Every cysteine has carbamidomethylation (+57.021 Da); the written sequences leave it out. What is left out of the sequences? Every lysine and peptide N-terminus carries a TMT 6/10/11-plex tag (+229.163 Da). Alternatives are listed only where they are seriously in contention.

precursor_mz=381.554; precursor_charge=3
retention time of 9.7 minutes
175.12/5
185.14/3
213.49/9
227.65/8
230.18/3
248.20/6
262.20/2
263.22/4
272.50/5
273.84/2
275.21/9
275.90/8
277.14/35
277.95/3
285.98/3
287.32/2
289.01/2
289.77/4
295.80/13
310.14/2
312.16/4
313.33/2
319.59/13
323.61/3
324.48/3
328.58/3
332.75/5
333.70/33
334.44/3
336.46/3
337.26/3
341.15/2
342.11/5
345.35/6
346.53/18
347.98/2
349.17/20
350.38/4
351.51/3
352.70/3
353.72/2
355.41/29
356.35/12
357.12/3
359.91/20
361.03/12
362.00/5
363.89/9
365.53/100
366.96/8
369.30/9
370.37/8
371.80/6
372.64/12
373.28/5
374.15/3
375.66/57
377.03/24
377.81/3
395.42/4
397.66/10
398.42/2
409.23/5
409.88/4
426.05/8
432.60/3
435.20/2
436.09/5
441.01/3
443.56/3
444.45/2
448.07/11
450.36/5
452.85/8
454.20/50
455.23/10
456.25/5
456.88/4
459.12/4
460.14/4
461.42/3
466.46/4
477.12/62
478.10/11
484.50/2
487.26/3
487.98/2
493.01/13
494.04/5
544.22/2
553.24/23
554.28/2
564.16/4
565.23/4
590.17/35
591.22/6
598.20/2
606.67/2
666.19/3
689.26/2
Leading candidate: SHVLQSSR (0.99)
Elemental formula: C45[13C]4H84N15[15N]O15
Monoisotopic mass: 1141.6407 Da
Intensity explained: 40%
Bond coverage: 4 of 7
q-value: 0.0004
Protein: Protocadherin gamma A10 (Pcdhga10, Q91XY9)
Protein's organism: Mus musculus
Precursor neutral mass: 1141.640 Da
Order taken from the database: S1-H2, S6-R8
Fragment assignments:
349.17 → y3 +SSR
477.12 → y4 +Q
590.17 → y5 +L
295.80 → y5++
689.26 → y6 +V
454.20 → b2 +SH
553.24 → b3 +V
277.14 → b3++
333.70 → b4++ +L
397.66 → b5++ +Q
375.66 → parent-H2O+++
455.23 → b2 isotope
478.10 → y4 isotope
554.28 → b3 isotope
591.22 → y5 isotope

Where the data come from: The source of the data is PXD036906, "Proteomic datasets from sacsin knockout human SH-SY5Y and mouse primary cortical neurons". Sample from Mus musculus. Digestion of the proteins employed trypsin. The data were collected using CID fragmentation. Fragments were measured at unit resolution, so match them within 0.5 m/z.